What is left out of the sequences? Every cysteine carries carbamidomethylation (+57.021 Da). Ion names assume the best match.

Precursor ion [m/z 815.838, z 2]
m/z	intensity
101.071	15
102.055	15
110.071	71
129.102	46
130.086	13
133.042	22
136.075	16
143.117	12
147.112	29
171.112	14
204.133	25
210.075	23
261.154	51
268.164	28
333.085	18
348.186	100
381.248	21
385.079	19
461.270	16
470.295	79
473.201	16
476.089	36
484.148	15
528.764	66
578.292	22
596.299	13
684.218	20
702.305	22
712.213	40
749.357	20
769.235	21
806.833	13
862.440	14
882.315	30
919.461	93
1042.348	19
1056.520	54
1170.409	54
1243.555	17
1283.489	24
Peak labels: no assignments
Peptide call: no reliable match

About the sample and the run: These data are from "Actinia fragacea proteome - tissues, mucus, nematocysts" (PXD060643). The sample material stems from Actinia fragacea. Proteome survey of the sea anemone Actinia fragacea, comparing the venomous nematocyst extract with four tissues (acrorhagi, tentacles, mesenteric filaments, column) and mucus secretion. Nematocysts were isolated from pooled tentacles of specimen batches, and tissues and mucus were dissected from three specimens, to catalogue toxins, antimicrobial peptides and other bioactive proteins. Conditions of this sample: extract: SDT buffer protein extract, trypsin digest. Enzyme used for proteolysis: trypsin. The fragmentation method was HCD, and the measurements were made on Q Exactive HF.